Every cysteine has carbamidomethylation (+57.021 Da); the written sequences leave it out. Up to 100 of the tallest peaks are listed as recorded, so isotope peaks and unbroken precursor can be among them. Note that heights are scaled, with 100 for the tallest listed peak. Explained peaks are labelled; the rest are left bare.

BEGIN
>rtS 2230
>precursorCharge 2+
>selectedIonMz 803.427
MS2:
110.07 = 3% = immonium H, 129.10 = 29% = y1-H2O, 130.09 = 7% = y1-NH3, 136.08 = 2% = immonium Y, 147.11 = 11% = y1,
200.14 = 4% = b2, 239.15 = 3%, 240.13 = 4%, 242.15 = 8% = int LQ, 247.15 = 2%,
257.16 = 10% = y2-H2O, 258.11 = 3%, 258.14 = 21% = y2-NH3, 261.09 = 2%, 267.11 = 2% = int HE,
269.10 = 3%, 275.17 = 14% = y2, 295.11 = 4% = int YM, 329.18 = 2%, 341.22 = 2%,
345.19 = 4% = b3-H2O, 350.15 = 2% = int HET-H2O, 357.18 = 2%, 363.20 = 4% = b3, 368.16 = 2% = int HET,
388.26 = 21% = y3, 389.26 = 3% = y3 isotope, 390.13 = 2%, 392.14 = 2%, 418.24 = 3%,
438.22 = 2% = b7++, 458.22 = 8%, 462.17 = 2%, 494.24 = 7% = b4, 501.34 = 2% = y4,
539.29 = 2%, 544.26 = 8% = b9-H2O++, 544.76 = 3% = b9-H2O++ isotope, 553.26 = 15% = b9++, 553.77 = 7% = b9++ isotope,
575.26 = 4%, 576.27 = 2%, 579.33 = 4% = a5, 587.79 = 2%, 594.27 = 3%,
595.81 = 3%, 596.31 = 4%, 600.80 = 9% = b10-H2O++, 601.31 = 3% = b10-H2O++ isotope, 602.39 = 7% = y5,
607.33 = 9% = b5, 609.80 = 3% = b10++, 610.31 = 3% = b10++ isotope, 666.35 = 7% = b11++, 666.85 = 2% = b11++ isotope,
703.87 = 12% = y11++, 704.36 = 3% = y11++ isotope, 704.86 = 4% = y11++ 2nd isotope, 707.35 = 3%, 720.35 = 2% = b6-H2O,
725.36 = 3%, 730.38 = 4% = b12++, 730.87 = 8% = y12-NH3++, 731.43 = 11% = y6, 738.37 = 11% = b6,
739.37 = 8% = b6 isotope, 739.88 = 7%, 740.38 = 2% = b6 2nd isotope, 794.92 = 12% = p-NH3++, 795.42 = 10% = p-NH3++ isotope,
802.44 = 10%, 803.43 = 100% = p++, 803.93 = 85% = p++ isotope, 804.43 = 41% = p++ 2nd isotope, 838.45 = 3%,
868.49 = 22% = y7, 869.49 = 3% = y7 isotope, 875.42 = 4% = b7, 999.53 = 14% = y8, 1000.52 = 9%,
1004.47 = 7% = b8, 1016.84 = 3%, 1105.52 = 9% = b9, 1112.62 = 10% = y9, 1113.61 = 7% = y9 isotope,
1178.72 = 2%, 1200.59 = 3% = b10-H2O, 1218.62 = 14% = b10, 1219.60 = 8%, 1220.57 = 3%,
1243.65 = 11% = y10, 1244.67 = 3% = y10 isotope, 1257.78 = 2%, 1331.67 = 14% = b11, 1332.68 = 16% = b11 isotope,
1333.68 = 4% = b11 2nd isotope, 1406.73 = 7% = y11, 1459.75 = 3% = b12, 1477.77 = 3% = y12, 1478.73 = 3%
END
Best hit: KAYMLMHETILQK
Probability correct: 0.99
Modified residues: none | Explained intensity: 86% | Backbone bonds with an ion: 12 of 12 | Source protein: Probable E3 ubiquitin-protein ligase HERC6 (HERC6, Q8IVU3) | Residues: 650-662 | Order not fixed by the main ion series: none

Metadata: Material from Homo sapiens was analysed. Proteins were proteolysed with trypsin. Note that fragmentation was by HCD.